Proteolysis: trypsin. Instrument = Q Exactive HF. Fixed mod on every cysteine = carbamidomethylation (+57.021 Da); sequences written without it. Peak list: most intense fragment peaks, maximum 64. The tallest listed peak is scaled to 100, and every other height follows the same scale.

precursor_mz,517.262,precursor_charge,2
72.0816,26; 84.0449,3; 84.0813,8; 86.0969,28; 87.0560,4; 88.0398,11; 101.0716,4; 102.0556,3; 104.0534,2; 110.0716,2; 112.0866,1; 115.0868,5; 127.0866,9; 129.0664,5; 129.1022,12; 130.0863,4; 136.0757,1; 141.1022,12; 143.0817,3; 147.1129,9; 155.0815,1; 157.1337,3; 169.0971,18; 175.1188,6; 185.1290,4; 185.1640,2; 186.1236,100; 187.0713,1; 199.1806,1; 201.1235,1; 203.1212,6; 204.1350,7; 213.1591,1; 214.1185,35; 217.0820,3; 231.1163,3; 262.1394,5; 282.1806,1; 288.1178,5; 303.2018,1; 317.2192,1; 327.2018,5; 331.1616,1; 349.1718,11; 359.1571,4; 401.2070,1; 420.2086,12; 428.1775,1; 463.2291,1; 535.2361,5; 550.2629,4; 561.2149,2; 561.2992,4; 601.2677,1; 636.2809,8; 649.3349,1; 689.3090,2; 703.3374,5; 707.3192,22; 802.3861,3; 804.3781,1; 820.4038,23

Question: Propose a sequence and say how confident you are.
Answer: NVIATDASDK
Confidence in the match: confident

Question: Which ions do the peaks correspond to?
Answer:
immonium V 72.0816
immonium K-NH3 84.0813
immonium L/I 86.0969
a1 87.0560
immonium D 88.0398
y1-H2O 129.1022
y1-NH3 130.0863
y1 147.1129
int IA-CO 157.1337
int IA 185.1290
int VI-CO 185.1640
a2 186.1236
int DA 187.0713
int VI 213.1591
b2 214.1185
int TD 217.0820
y2 262.1394
int ATD 288.1178
b3 327.2018
y3-H2O 331.1616
y3 349.1718
int ATDA 359.1571
y4 420.2086
y5 535.2361
y6 636.2809
y7-H2O 689.3090
y7 707.3192
y8-H2O 802.3861
y8 820.4038

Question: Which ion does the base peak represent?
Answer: m/z 186.1236 is due to a2, that is, the first 2 residues (NV), charge 1+, minus CO.

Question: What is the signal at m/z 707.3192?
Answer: The ion observed at m/z 707.3192 is y7. It represents the last 7 residues (ATDASDK), charge 1+.

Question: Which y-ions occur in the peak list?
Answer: y1, y2, y3, y4, y5, y6, y7 and y8.

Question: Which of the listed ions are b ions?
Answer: b2 and b3.